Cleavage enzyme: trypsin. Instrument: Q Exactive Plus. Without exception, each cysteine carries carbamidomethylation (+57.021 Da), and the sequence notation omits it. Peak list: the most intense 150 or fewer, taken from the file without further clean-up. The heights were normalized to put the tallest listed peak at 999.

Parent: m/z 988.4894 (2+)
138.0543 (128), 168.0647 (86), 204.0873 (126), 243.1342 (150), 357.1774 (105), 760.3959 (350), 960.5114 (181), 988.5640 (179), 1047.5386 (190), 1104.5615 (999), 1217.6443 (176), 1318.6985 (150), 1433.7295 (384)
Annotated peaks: {"1104.5615": "y10", "1433.7295": "y13", "760.3959": "y6", "1047.5386": "y9", "960.5114": "y8", "1217.6443": "y11", "1318.6985": "y12", "243.1342": "b2", "357.1774": "b3"}
Candidates, best first:
1) LENWDTLGSTVSQLQER (0.99)
Modified residues: none; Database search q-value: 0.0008; Specificity: one end was not made by the enzyme